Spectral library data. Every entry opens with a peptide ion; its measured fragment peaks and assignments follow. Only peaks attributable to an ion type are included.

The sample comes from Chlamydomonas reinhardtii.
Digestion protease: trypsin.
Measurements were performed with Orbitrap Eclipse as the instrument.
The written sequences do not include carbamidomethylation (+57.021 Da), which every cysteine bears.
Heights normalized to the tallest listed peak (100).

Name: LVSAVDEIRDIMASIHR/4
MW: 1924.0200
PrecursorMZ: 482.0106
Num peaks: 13
159.076 21 int. SA
175.119 18 y1
185.165 100 a2
213.159 33 b2
300.193 12 b3
512.295 15 y4
571.629 14 y15^3
583.331 45 y5
606.337 16 b11^2
670.859 16 y11^2
728.372 92 y12^2
777.907 68 y13^2
778.407 85 y13^2 iso1
Match confidence: 99%